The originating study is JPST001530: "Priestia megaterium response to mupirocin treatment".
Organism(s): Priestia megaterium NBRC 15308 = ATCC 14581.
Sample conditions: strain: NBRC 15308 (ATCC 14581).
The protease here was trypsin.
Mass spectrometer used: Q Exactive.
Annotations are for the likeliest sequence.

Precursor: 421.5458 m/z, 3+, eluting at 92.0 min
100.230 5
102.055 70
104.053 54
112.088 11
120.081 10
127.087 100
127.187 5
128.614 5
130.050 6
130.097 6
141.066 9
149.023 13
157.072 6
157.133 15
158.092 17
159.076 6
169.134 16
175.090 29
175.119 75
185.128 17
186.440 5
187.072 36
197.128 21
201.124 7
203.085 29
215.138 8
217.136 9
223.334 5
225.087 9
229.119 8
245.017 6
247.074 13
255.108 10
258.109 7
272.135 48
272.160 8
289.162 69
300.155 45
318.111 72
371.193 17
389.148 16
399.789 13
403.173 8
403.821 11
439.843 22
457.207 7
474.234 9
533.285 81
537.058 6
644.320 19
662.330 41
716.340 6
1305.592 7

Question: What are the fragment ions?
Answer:
- immonium E, 102.055
- immonium M, 104.053
- immonium R-NH3, 112.088
- internal-AL-CO, 157.133
- y1-NH3, 158.092
- internal-DA-CO, 159.076
- a2, 175.090
- y1, 175.119
- internal-AL, 185.128
- internal-DA, 187.072
- internal-VE-CO, 201.124
- b2, 203.085
- internal-VE, 229.119
- internal-MD, 247.074
- y2-NH3, 272.135
- y2, 289.162
- internal-DAL, 300.155
- b3, 318.111
- b4, 389.148
- y3-NH3, 403.173
- y4, 533.285
- y5-H2O, 644.320
- y5, 662.330

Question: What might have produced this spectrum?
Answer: AMDALVELMNR (confidence 0.99)

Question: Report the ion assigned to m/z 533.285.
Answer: The signal at m/z 533.285 is annotated y4: the last 4 residues (LMNR), charge 1+.